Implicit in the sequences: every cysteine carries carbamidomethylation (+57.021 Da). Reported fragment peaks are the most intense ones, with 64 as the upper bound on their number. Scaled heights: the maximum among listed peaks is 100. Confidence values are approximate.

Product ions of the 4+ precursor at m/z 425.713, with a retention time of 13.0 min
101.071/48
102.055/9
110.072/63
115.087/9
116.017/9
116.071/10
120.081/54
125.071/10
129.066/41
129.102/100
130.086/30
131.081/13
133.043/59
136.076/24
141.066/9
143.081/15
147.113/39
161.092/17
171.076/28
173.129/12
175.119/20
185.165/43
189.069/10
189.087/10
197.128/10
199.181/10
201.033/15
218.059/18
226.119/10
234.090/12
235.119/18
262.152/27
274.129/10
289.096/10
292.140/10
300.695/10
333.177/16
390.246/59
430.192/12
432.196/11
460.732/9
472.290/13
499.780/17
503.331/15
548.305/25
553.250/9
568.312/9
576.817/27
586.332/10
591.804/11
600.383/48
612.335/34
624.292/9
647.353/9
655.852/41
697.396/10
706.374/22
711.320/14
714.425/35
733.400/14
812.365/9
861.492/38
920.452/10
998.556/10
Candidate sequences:
#1 AGCTSAGPHFNPLSRK (confidence 0.99)
Monoisotopic mass: 1698.8260 Da | Intensity explained: 68% | Bonds covered: 13 of 15 | Taxon: Homo sapiens | Neutral mass: 1698.823 Da | Residues whose order the peaks leave open: A1-G2, S14-R15
Ions assigned: 101.071 [a2]; 110.072 [imm. H]; 120.081 [imm. F]; 129.066 [b2]; 129.102 [y1-H2O]; 130.086 [y1-NH3]; 133.043 [imm. C(cam)]; 147.113 [y1]; 161.092 [int. TS-CO]; 171.076 [int. TS-H2O]; 189.087 [int. TS]; 218.059 [int. GC]; 226.119 [int. AGP]; 235.119 [int. PH]; 289.096 [b3]; 292.140 [int. GPH]; 300.695 [y5++]; 390.246 [y3]; 499.780 [y8++]; 503.331 [y4]; 548.305 [y9++]; 576.817 [y10++]; 600.383 [y5]; 612.335 [y11++]; 655.852 [y12++]; 697.396 [y6-NH3]; 706.374 [y13++]; 714.425 [y6]; 861.492 [y7]; 998.556 [y8]

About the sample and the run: Sample species: Homo sapiens. How were the ions fragmented? By HCD.